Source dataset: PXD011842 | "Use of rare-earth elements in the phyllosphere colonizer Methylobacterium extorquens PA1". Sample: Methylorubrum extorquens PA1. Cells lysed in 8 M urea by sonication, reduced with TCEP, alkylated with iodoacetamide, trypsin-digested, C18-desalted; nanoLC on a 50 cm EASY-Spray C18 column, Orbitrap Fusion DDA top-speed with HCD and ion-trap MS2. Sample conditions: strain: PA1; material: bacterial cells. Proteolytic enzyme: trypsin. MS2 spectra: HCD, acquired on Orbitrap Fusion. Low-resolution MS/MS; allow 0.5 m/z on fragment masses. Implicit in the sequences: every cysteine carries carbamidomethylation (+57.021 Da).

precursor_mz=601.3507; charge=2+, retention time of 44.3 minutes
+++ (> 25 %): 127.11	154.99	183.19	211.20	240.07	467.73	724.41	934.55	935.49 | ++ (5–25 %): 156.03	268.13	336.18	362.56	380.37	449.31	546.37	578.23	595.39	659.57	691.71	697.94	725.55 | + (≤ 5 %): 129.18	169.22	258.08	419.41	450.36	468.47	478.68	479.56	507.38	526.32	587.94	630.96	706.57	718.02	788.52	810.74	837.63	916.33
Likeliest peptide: GPIPLPTHIEK
P(correct): 99%
Mass error: +0.2 ppm; Backbone bonds with an ion: 5 of 10; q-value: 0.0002
Peak annotations:
y4	526.32
y6	724.41
y7	837.63
y7++	419.41
y8	934.55
y8++	467.73
b2	154.99
b3	268.13
y1-H2O	129.18
y2-H2O	258.08
a2	127.11
a3	240.07
y6 13C	725.55
y8 13C	935.49